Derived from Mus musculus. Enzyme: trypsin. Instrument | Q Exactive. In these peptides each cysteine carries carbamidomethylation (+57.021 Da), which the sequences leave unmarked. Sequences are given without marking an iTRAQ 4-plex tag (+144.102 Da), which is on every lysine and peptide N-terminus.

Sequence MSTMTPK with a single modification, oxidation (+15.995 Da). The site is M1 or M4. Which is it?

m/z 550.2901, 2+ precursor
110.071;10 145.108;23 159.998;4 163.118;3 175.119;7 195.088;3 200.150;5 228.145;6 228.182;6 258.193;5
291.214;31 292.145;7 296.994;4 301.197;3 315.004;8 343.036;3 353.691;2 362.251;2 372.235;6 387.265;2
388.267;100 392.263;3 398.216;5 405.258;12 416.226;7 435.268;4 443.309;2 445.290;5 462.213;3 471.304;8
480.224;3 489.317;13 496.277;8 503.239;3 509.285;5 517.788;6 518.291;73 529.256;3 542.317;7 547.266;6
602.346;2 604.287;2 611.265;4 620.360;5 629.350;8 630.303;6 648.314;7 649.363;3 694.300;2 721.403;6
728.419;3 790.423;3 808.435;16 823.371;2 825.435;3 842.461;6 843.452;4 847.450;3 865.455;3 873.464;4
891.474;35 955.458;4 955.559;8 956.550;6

Answer: M1 (M[Oxidation]STMTPK). b1 at 292.145, y5 at 721.403 and y6 at 808.435: consistent with M1, not with M4.

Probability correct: 99%
Ions assigned:
| m/z | ion |
|---|---|
| 145.108 | cleaved tag |
| 291.214 | y1 |
| 292.145 | b1 |
| 388.267 | y2 |
| 416.226 | b3-CH4SO |
| 462.213 | b3-H2O |
| 471.304 | y3-H2O |
| 480.224 | b3 |
| 489.317 | y3 |
| 518.291 | precursor-CH4SO 2+ |
| 547.266 | b4-CH4SO |
| 602.346 | y4-H2O |
| 611.265 | b4 |
| 620.360 | y4 |
| 648.314 | b5-CH4SO |
| 694.300 | b5-H2O |
| 721.403 | y5 |
| 790.423 | y6-H2O |
| 808.435 | y6 |